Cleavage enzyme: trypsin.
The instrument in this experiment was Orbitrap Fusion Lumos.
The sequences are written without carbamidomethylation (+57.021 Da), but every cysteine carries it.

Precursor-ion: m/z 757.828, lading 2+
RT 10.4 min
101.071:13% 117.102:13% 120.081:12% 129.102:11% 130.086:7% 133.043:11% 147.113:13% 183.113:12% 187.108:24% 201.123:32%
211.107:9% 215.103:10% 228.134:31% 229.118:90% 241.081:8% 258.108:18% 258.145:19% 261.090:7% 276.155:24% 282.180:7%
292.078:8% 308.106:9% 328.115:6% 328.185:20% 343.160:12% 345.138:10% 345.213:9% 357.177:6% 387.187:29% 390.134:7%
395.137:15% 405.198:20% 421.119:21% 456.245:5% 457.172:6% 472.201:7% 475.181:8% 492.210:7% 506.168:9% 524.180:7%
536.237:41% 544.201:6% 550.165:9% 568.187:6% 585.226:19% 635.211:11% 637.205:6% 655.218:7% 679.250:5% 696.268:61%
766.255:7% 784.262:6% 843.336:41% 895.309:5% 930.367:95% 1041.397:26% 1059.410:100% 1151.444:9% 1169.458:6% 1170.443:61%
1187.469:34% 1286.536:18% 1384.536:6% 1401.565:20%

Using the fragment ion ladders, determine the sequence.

The precursor appears at m/z 757.828 with charge 2+; its neutral mass is 1513.641 Da.

In the y series, reading runs from the C-terminus and begins at water plus a proton (19.018):
y1 147.113: +128.095 = K
y2 276.155: +129.042 = E
y3 405.198: +129.043 = E
y4 536.237: +131.039 = M
y5 696.268: +160.031 = C(+57.02)
y6 843.336: +147.068 = F
y7 930.367: +87.031 = S
y8 1059.410: +129.043 = E
y9 1187.469: +128.059 = Q
y10 1286.536: +99.067 = V
y11 1401.565: +115.029 = D
Going from the last y ion to the whole peptide (MH+): 113.08 = L/I

b series | from N-terminus | start H+ (1.007):
b2 229.118: +228.111 = a gap (could be D + L/I, or E + V, or M + P, in either order)
b3 328.185: +99.067 = V
b4 456.245: +128.060 = Q

The peptide IDVQESFCMEEK is the match, with a theoretical mass of 1513.643 Da. Note that the steps do not separate L from I.

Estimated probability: 99%
Labelled peaks:
147.113: y1 +K
276.155: y2 +E
405.198: y3 +E
536.237: y4 +M
696.268: y5 +C
843.336: y6 +F
930.367: y7 +S
1059.410: y8 +E
1187.469: y9 +Q
1286.536: y10 +V
1401.565: y11 +D
229.118: b2 +ID
328.185: b3 +V
456.245: b4 +Q
129.102: y1-18
130.086: y1-17
258.145: y2-18
387.187: y3-18
457.172: y7-17(2+)
1041.397: y8-18
1169.458: y9-18
1170.443: y9-17
1384.536: y11-17
211.107: b2-18
201.123: a2
187.108: DV-28 internal
215.103: DV internal
228.134: VQ internal
258.108: QE internal
261.090: ME internal
292.078: CM internal
308.106: FC internal
343.160: DVQ internal
345.138: QES internal
357.177: VQE internal
390.134: MEE internal
395.137: SFC internal
421.119: CME internal
472.201: DVQE internal
492.210: QESF internal
524.180: ESFC internal
550.165: CMEE internal
568.187: FCME internal
101.071: Imm-Q
120.081: Imm-F
133.043: Imm-C(cam)